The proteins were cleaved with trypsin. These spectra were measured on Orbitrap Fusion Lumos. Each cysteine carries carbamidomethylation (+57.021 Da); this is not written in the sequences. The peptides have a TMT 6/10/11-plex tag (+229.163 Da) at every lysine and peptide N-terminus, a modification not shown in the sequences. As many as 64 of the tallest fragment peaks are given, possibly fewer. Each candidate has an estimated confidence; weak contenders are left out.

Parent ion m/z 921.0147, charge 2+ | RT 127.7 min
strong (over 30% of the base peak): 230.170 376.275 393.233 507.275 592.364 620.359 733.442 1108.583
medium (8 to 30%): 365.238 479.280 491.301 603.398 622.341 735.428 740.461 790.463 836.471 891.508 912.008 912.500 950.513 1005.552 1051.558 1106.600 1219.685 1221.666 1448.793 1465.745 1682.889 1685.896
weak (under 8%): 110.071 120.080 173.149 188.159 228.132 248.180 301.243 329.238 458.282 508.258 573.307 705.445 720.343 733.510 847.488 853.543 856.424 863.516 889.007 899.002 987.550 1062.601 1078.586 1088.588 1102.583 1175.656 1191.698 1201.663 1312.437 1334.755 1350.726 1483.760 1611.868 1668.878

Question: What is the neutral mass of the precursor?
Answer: The expression (m/z − 1.00728) × 2 evaluates to 1840.015 Da.

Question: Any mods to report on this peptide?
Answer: No modification to report.

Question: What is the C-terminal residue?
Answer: K, that is, lysine.

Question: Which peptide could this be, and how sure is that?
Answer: YNILGTNTIMDK
Confidence in the match: firm
Close rivals: -

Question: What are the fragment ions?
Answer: [(230.170, "cleaved tag"), (376.275, "y1"), (507.275, "b2"), (1108.583, "y8"), (620.359, "b3"), (592.364, "a3"), (733.442, "b4"), (393.233, "b1"), (1221.666, "y9"), (622.341, "y3"), (912.500, "parent-NH3^2+"), (1465.745, "b11"), (365.238, "a1"), (491.301, "y2"), (950.513, "y6"), (790.463, "b5"), (1051.558, "y7"), (1005.552, "b7"), (1106.600, "b8"), (836.471, "y5"), (912.008, "parent-H2O^2+"), (891.508, "b6"), (735.428, "y4"), (1219.685, "b9"), (1448.793, "y11"), (479.280, "a2"), (1350.726, "b10"), (1088.588, "b8-H2O"), (705.445, "a4"), (863.516, "a6"), (228.132, "int(NI)"), (1334.755, "y10"), (1201.663, "b9-H2O"), (987.550, "b7-H2O")]

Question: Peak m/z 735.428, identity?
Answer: The signal at m/z 735.428 is annotated y4: the last 4 residues (IMDK), charge 1+.

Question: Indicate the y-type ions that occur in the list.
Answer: y1, y2, y3, y4, y5, y6, y7, y8, y9, y10 and y11.